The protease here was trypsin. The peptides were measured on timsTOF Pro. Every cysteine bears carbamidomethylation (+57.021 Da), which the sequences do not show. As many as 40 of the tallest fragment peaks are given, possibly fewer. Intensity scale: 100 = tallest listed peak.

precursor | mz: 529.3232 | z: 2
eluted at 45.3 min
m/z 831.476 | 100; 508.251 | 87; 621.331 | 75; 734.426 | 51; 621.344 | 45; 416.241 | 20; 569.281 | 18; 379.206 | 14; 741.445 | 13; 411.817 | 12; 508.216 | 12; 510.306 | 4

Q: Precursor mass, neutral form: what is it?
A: 1056.632 Da, the result of (m/z minus 1.00728) times 2.

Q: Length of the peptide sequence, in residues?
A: A total of 9 residues.

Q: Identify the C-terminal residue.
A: Residue: arginine (R).

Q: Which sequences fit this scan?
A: LLPLLEFGR
Posterior probability: 99%

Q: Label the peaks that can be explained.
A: 379.206 y3; 416.241 y7^2+; 508.251 y4; 621.331 y5; 734.426 y6; 831.476 y7

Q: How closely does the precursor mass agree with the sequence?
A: The error is -1.2 ppm relative to the theoretical m/z of 529.3239.

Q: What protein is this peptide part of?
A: Type I restriction-modification system restriction subunit (CCNA_00659, A0A0H3C5A5), residues 858 to 866.